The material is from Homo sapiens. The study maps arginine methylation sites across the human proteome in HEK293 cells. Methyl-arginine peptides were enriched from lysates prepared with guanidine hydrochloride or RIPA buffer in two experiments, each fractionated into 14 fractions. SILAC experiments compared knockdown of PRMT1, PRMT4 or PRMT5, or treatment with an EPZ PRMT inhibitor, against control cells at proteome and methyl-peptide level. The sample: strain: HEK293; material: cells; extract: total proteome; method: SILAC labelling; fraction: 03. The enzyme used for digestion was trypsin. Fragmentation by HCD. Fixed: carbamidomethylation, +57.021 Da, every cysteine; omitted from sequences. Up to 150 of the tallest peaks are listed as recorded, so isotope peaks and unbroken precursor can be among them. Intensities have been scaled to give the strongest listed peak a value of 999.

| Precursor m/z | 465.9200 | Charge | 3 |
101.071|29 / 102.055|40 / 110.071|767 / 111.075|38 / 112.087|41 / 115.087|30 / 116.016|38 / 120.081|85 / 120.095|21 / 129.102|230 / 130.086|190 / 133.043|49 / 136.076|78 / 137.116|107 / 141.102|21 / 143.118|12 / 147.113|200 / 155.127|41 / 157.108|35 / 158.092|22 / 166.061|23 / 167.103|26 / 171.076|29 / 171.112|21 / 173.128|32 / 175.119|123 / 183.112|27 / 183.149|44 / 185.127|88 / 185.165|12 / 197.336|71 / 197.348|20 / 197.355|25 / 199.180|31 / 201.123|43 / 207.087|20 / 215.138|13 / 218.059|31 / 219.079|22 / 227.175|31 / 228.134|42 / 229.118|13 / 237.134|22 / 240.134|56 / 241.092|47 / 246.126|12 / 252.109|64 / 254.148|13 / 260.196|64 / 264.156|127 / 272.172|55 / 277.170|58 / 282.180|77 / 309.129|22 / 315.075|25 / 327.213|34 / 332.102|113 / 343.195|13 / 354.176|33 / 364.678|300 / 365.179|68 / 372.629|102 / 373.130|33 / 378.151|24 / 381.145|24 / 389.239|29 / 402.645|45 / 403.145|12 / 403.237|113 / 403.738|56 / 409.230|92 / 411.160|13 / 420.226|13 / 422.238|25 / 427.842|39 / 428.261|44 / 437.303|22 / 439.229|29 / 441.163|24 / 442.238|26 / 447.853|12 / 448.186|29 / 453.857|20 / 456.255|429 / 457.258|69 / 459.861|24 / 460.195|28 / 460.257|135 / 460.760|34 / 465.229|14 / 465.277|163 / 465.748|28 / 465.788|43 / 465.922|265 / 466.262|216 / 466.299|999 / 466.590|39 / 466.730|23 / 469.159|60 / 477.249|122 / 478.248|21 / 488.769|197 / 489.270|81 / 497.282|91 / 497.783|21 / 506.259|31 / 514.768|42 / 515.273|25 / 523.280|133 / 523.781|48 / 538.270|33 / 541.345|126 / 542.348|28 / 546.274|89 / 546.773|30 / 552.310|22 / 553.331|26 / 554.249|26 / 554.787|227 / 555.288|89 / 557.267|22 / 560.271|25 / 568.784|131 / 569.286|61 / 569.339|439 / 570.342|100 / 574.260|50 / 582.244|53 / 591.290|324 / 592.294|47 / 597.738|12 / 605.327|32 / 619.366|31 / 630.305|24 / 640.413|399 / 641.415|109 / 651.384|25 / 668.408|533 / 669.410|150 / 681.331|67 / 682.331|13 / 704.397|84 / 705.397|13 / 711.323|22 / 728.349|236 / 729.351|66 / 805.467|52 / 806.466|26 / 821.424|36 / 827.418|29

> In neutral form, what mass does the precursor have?
1394.738 Da, found by subtracting 1.00728 from the m/z and multiplying the difference by 3.

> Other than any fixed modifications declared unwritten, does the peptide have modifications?
The answer is no.

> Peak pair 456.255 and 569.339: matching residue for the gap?
That is a gap of 113.084, so it matches leucine or isoleucine (L/I) (residue mass 113.084).

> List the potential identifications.
RLGELVHNGCIK
Confidence: high

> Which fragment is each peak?
- y1, 147.113
- y2, 260.196
- y3, 420.226
- y4, 477.249
- y5, 591.290
- y6, 728.349
- y6++, 364.678
- y7, 827.418
- b3, 327.213
- b4, 456.255
- b5, 569.339
- b6, 668.408
- b7, 805.467
- b7++, 403.237
- b8++, 460.257
- b9++, 488.769
- b10++, 568.784
- y1-H2O, 129.102
- y1-NH3, 130.086
- y5-NH3, 574.260
- y6-NH3, 711.323
- y10-H2O++, 554.787
- b4-NH3, 439.229
- b5-NH3, 552.310
- b6-NH3, 651.384
- b10-NH3++, 560.271
- a4, 428.261
- a5, 541.345
- a6, 640.413
- precursor+++, 465.922
- LG-CO internal, 143.118
- LG internal, 171.112
- GC internal, 218.059
- VH internal, 237.134
- HN internal, 252.109
- HNG internal, 309.129
- NGC internal, 332.102
- HNGC internal, 469.159
- imm. E, 102.055
- imm. H, 110.071
- imm. R-NH3, 112.087
- imm. C(cam), 133.043
- imm. H iso1, 111.075
- y6++ iso1, 365.179
- b7++ iso1, 403.738
- b4 iso1, 457.258
- b8++ iso1, 460.760
- y4 iso1, 478.248
- b9++ iso1, 489.270
- a5 iso1, 542.348
- y10-H2O++ iso1, 555.288
- b10++ iso1, 569.286
- b5 iso1, 570.342
- y5 iso1, 592.294
- a6 iso1, 641.415
- b6 iso1, 669.410
- y6 iso1, 729.351
- b7 iso1, 806.466

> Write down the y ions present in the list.
y1, y2, y3, y4, y5, y6 and y7.